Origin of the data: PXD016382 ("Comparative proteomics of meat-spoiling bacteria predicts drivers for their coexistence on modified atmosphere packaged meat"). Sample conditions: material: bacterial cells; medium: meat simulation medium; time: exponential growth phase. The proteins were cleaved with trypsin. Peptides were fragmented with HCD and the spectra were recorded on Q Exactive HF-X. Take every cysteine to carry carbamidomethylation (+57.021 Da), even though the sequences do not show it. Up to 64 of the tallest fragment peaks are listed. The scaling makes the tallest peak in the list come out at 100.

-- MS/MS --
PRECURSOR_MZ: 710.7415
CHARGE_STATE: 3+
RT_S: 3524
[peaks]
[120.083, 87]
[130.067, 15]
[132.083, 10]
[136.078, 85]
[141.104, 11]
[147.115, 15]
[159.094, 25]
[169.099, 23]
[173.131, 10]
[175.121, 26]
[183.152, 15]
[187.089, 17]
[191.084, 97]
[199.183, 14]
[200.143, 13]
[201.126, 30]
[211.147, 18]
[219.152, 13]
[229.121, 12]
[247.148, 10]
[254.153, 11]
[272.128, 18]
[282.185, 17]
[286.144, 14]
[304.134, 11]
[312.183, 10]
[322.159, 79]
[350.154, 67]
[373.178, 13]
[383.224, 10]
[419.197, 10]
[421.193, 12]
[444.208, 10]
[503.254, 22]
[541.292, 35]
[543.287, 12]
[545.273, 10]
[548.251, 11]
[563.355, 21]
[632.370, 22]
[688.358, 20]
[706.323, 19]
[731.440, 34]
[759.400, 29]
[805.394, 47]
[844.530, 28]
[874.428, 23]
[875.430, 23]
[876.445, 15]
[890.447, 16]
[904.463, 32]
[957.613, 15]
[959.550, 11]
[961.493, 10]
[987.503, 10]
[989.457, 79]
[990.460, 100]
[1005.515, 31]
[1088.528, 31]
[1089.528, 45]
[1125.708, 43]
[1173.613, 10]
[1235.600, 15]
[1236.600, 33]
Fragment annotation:
  120.083 immonium F
  805.394 b7
  1125.708 y11
  731.440 y7
  904.463 b8
  1005.515 b9
  844.530 y8
  503.254 b9²⁺
  632.370 y6
  563.355 y11²⁺
  706.323 b6
  282.185 int PAL
  147.115 y1
  957.613 y9
  373.178 int DGTV
  548.251 b4
  987.503 b9-H2O
  1173.613 b11
Top candidate: RFEDGTVVTPALLVESGIVK - secure
Chemical formula: C96H160N24O30; Monoisotopic mass: 2129.1732 Da; Precursor mass error: +13.8 ppm; Explained intensity: 28%; Cleavages seen: 10 of 19; Protein: Large ribosomal subunit protein uL15 (rplO, A0A2R7ZUT6); Position in protein: 84-103; Observed mass: 2129.203 Da; Cleavage: one end was not made by the enzyme; Residues whose order the peaks leave open: R1-D4, G5-T6, P10-A11, E15-V19